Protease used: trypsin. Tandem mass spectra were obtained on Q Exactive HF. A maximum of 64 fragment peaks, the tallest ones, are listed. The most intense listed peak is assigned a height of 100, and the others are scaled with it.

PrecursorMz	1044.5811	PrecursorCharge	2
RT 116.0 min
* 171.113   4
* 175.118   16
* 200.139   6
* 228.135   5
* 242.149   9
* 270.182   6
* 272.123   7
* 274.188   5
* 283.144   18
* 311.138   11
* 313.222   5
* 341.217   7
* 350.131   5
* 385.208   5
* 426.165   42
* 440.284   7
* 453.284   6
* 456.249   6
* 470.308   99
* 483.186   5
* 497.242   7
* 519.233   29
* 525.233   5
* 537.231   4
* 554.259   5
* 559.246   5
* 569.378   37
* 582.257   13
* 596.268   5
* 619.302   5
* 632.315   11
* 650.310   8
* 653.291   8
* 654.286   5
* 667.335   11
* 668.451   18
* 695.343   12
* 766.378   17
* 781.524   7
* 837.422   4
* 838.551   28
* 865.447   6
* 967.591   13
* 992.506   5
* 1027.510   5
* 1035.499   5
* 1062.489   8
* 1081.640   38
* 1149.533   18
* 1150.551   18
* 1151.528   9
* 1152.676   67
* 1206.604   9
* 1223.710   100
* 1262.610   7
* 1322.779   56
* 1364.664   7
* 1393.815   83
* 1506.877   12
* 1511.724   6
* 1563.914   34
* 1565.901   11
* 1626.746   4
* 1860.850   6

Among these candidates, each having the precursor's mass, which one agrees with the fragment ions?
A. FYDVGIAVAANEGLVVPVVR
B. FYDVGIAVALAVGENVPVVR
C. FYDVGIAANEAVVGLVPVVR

(A)

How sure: 99%
Peak annotations: 1223.71 -> y12, 470.31 -> y4, 1393.82 -> y14, 1152.68 -> y11, 1322.78 -> y13, 426.17 -> b3, 1081.64 -> y10, 569.38 -> y5, 1563.91 -> y16, 838.55 -> y8, 283.14 -> a2, 668.45 -> y6, 766.38 -> b7, 175.12 -> y1, 967.59 -> y9, 582.26 -> b5, 695.34 -> b6, 1506.88 -> y15, 311.14 -> b2, 242.15 -> internal GIA, 341.22 -> internal VGIA, 497.24 -> a4, 781.52 -> y7, 272.12 -> internal DVG, 453.28 -> y4-NH3, 270.18 -> internal VGI, 865.45 -> b8, 385.21 -> internal DVGI, 274.19 -> y2, 525.23 -> b4, 554.26 -> a5, 171.11 -> internal GI